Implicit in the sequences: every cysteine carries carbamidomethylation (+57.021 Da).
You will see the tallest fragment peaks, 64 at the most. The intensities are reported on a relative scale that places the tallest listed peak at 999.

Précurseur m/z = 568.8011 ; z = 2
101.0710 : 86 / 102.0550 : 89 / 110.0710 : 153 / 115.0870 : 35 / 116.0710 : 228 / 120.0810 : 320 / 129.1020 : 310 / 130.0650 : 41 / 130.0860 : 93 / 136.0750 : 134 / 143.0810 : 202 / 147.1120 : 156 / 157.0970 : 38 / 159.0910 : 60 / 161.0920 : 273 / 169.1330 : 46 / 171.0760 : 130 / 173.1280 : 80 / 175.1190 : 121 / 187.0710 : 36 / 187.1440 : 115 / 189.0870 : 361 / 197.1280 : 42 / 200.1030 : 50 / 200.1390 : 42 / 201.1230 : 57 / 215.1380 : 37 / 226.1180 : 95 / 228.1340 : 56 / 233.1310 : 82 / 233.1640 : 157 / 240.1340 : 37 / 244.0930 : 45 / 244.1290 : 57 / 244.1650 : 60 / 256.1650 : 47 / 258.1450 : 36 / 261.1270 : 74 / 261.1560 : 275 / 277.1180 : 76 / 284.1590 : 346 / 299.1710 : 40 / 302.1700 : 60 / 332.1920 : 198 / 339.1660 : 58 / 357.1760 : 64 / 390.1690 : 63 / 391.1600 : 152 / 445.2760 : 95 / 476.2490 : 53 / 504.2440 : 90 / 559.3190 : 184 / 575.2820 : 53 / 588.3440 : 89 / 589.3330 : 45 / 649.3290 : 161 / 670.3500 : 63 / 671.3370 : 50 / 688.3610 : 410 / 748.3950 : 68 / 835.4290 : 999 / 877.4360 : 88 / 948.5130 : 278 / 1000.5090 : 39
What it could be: {"STIFENLANK": "confident, 99%"}
Mods: none
Calculated mass: 1135.5873 Da
Taxon: Homo sapiens
Precursor neutral mass: 1135.588 Da
Termini: one end was not made by the enzyme
Stretches of unproven order: S1-T2
Marked peaks: 102.0550 (immonium E) | 120.0810 (immonium F) | 129.1020 (y1-H2O) | 130.0860 (y1-NH3) | 147.1120 (y1) | 161.0920 (a2) | 171.0760 (b2-H2O) | 187.1440 (internal TI-CO) | 189.0870 (b2) | 197.1280 (internal TI-H2O) | 200.1390 (internal NL-CO) | 215.1380 (internal TI) | 228.1340 (internal NL) | 244.0930 (internal EN) | 244.1290 (y2-NH3) | 261.1560 (y2) | 277.1180 (internal FE) | 284.1590 (b3-H2O) | 299.1710 (internal NLA) | 302.1700 (b3) | 332.1920 (y3) | 339.1660 (internal ENL-H2O) | 357.1760 (internal ENL) | 391.1600 (internal FEN) | 445.2760 (y4) | 504.2440 (internal IFEN) | 559.3190 (y5) | 670.3500 (y6-H2O) | 671.3370 (y6-NH3) | 688.3610 (y6) | 835.4290 (y7) | 948.5130 (y8)

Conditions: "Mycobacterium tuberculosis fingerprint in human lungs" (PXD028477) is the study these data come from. Species in the dataset: Homo sapiens and Mycobacterium tuberculosis H37Rv. Sample conditions: material: exhaled breath condensate; extract: total protein, trypsin digest. The peptides come from proteins digested with trypsin. The mass spectrometer used for acquisition was Q Exactive HF-X.